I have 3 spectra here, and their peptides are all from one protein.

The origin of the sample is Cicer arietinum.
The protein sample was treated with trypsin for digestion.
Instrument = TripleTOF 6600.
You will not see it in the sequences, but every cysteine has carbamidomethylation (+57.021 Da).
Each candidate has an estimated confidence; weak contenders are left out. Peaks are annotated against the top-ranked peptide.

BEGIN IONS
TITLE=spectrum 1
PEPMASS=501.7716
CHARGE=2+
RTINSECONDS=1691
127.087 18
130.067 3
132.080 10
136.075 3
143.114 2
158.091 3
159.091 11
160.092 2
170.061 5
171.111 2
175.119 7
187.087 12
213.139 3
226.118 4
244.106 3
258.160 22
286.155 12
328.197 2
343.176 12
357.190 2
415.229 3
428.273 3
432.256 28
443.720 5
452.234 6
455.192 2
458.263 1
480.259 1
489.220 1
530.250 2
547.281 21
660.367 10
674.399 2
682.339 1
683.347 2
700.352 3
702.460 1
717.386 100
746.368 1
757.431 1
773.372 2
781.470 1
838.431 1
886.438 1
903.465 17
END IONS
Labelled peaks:
| m/z | ion |
|---|---|
| 175.119 | y1 +R |
| 432.256 | y4 +SGI |
| 547.281 | y5 +D |
| 660.367 | y6 +I |
| 717.386 | y7 +G |
| 903.465 | y8 +W |
| 452.234 | y8++ |
| 286.155 | b2 +VW |
| 343.176 | b3 +G |
| 158.091 | y1-NH3 |
| 328.197 | y3-NH3 |
| 415.229 | y4-NH3 |
| 886.438 | y8-NH3 |
| 443.720 | y8-NH3++ |
| 258.160 | a2 |
| 171.111 | int GI |
| 244.106 | int WG |
| 357.190 | int WGI |
| 159.091 | imm. W |
First choice: VWGIDSGIR
Conf.: 0.99

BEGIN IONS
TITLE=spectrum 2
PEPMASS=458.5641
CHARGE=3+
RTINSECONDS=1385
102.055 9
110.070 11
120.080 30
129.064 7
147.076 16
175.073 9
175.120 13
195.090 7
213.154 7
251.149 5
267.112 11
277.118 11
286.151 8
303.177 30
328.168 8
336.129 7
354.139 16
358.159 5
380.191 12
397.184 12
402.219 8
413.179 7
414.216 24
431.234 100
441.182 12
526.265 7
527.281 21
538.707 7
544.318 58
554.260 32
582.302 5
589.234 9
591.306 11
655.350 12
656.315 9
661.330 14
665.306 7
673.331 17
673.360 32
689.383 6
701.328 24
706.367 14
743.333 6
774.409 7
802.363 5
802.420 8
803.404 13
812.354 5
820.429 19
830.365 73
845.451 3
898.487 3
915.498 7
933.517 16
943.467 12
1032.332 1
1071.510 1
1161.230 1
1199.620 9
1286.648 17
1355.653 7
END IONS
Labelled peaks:
| m/z | ion |
|---|---|
| 175.120 | y1 +R |
| 303.177 | y2 +Q |
| 431.234 | y3 +Q |
| 544.318 | y4 +I |
| 673.360 | y5 +E |
| 820.429 | y6 +F |
| 933.517 | y7 +I |
| 1199.620 | y9 +EH |
| 1286.648 | y10 +S |
| 175.073 | b2 +SS |
| 554.260 | b5 +EHI |
| 701.328 | b6 +F |
| 830.365 | b7 +E |
| 943.467 | b8 +I |
| 1071.510 | b9 +Q |
| 286.151 | y2-NH3 |
| 414.216 | y3-NH3 |
| 655.350 | y5-H2O |
| 802.420 | y6-H2O |
| 803.404 | y6-NH3 |
| 915.498 | y7-H2O |
| 527.281 | y8-NH3++ |
| 591.306 | y9-H2O++ |
| 812.354 | b7-H2O |
| 147.076 | a2 |
| 526.265 | a5 |
| 673.331 | a6 |
| 251.149 | int HI |
| 277.118 | int FE |
| 336.129 | int SEH-H2O |
| 354.139 | int SEH |
| 380.191 | int EHI |
| 102.055 | imm. E |
| 110.070 | imm. H |
| 120.080 | imm. F |
First choice: SSEHIFEIQQR
Conf.: 0.99

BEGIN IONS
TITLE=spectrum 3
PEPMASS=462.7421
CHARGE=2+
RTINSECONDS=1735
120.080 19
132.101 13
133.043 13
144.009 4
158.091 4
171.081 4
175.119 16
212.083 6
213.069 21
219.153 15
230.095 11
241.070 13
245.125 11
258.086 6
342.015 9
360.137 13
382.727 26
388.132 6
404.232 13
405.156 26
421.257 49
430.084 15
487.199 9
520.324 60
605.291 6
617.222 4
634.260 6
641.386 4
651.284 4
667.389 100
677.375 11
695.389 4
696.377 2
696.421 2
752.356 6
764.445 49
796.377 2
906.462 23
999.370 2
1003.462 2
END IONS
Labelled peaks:
| m/z | ion |
|---|---|
| 175.119 | y1 +R |
| 421.257 | y3 +FV |
| 520.324 | y4 +V |
| 667.389 | y5 +F |
| 764.445 | y6 +P |
| 382.727 | y6++ |
| 258.086 | b2 +CP |
| 405.156 | b3 +F |
| 651.284 | b5 +VF |
| 158.091 | y1-NH3 |
| 404.232 | y3-NH3 |
| 133.043 | a1 |
| 230.095 | a2 |
| 120.080 | imm. F |
First choice: CPFVFVR
Conf.: 0.99

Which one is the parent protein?
L-arabinokinase-like (LOC101505999, A0A1S2Y477).

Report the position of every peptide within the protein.
CPFVFVR (302-308), VWGIDSGIR (718-726), SSEHIFEIQQR (935-945).

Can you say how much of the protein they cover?
Covered: 27 of 996 residues = 3%.